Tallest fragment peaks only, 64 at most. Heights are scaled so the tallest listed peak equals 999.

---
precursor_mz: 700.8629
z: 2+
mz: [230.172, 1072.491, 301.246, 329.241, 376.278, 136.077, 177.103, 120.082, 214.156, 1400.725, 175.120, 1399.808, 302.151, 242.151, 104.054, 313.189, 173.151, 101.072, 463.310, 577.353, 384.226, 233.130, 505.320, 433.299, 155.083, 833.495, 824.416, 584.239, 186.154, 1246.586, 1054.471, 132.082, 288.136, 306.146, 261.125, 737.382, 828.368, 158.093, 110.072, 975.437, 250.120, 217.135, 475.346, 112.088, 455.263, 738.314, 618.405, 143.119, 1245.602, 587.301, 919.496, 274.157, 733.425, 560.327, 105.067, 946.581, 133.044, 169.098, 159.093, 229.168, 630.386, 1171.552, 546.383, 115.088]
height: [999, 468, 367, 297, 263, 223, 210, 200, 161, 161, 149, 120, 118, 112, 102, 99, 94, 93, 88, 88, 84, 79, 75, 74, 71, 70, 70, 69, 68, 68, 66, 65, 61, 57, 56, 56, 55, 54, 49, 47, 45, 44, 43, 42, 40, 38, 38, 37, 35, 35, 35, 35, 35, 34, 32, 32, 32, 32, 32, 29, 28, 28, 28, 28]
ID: (tmt)-VPFGMGTYGSR
Conf.: 0.99
Mods: a TMT 6/10/11-plex tag on the N-terminus; Elemental formula: C60[13C]4H98N15[15N]O17S; Theoretical neutral mass: 1399.7121 Da; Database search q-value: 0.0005; Protein match: Aerobic-type carbon monoxide dehydrogenase homolog, large subunit (coxL1, Q0KEI3); Location: 541-551; Measured neutral mass: 1399.711 Da
Assigned peaks: imm(M) = 104.054, imm(R-17) = 112.088, imm(F) = 120.082, imm(Y) = 136.077, y1-17 = 158.093, y1 = 175.120, tag ion = 230.172, a1 = 301.246, y3-17 = 302.151, b1 = 329.241, b4 = 630.386, y8 = 828.368, b7 = 919.496, y9 = 975.437, y10 = 1072.491, parent = 1400.725

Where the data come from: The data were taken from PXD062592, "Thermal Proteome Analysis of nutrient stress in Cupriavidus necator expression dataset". Biological source: Cupriavidus necator H16. Sample details: strain: H16; material: cells. Digestion enzyme: trypsin. Instrument for these spectra: Q Exactive. Charge deconvolution was applied to those fragments whose charge was readable.